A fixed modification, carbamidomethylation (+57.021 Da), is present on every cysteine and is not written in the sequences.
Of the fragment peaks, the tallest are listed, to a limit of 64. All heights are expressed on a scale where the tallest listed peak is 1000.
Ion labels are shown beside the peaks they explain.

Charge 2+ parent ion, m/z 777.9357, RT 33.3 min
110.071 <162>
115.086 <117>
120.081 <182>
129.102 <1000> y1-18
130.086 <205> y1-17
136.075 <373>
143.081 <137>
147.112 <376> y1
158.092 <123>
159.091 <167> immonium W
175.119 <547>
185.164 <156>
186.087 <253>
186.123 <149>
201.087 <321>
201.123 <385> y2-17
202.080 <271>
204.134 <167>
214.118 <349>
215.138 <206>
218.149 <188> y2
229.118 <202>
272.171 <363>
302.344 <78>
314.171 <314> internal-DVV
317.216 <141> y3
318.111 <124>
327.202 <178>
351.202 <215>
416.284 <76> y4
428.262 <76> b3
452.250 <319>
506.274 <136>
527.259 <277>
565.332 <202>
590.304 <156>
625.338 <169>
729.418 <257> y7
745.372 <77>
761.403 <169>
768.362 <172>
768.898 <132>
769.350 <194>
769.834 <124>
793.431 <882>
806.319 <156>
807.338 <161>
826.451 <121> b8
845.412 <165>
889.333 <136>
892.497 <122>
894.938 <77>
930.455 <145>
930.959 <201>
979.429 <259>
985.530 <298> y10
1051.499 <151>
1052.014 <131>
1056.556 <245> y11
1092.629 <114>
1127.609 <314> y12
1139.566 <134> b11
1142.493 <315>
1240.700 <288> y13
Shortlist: {"KWLAAGAQPTDVVAK": "99%"}
Modified residues: none
Theoretical neutral mass: 1553.8566 Da
Precursor error: +0.2 ppm
Explained intensity: 32%
Backbone bonds with an ion: 9 of 14
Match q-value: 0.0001

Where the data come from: The digest was prepared with trypsin.